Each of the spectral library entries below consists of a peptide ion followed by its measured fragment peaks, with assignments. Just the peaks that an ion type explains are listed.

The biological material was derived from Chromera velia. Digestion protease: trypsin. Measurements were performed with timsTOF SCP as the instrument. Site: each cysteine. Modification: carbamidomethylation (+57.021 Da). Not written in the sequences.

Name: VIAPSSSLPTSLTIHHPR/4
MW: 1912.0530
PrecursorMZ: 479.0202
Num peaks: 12
272.170 78 y2
359.157 31 internal-PSSS
386.887 58 y10+++
409.231 62 y3
480.773 40 y8++
531.300 76 y9++
546.284 25 y4
579.825 100 y10++
642.338 36 b7
659.371 17 y5
760.429 18 y6
815.445 22 y15++
Match probability: 0.99

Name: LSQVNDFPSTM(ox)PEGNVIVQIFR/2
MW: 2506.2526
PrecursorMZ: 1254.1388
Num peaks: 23
311.167 13 b3-H2O
322.187 61 y2
329.180 20 b3
377.144 6 internal-NDF
400.253 6 a4
428.244 17 b4
433.172 14 internal-PSTM(ox)
435.269 58 y3
514.297 7 a5
525.275 6 b5-NH3
542.295 26 b5
563.329 89 y4
639.315 10 b6-H2O
640.295 8 b6-NH3
657.324 77 b6
662.398 37 y5
775.477 22 y6
786.384 10 b7-H2O
787.362 21 b7-NH3
804.390 100 b7
874.562 9 y7
988.486 7 b9
1271.711 8 y11
Match probability: 0.99

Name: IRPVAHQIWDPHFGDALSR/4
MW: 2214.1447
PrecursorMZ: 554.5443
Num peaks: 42
207.124 2 internal-PH-CO
235.118 20 internal-PH
253.165 10 b2-NH3
257.139 2 internal-HF-CO
270.191 6 b2
285.132 2 internal-HF
302.112 3 internal-WD
337.707 14 b6++
375.234 2 y3
382.187 5 internal-PHF
401.736 66 b7++
415.195 4 internal-IWD
438.318 3 a4
446.271 17 y4
451.726 47 y8++
458.280 23 b8++
466.313 5 b4
484.261 4 b12+++
491.248 7 y9-H2O++
500.254 100 y9++
509.356 8 a5
533.282 2 b13+++
536.225 2 internal-WDPH
537.350 30 b5
543.256 5 internal-QIWD
551.318 4 b9++
557.764 3 y10++
561.299 7 y5
608.834 82 b10++
618.321 52 y6
625.274 2 internal-PHFGDA
646.416 5 a6
650.807 7 y11++
657.360 11 b11++
674.410 42 b6
707.350 5 y12++
762.869 3 y13-NH3++
765.391 76 y7
802.472 8 b7
902.452 6 y8
915.552 3 b8
999.503 4 y9
Match probability: 0.99